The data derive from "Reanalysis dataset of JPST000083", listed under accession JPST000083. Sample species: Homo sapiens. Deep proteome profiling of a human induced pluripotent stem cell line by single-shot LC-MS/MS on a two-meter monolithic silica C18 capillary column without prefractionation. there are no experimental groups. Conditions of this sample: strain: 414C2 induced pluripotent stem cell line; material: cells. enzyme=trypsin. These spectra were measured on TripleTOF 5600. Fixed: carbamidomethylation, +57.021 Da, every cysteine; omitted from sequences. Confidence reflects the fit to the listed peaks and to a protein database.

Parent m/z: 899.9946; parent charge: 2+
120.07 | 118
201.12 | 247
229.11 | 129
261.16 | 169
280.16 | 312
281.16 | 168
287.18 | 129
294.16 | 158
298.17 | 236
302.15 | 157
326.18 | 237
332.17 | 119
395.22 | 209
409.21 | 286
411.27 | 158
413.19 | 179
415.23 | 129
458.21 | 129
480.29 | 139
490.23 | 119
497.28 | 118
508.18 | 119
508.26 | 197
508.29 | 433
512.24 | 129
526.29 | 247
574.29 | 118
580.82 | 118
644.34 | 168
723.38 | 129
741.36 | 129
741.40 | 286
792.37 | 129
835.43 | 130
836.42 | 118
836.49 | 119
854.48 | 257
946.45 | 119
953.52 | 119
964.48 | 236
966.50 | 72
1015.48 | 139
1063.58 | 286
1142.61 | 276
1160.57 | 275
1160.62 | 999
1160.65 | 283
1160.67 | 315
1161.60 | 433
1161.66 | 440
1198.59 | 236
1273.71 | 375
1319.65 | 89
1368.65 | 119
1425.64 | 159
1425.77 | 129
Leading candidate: DLPTVLPPGFTIGAICK (good, 90%)
Calculated mass: 1797.9699 Da | Precursor error: +2.6 ppm | Matched intensity: 31% | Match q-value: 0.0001 | Source protein: Porphobilinogen deaminase (HMBS, P08397) | Residues: 99-115 | Residues whose order the peaks leave open: D1-L2, P3-V5, G9-K17
Peak identities: b2 = 229.11, a3 = 298.17, b4-18 = 409.21, b5-18 = 508.29, b5 = 526.29, y11(2+) = 580.82, y6-17 = 644.34, y9 = 966.50, y10 = 1063.58, y11-18 = 1142.61, y11 = 1160.62, y12 = 1273.71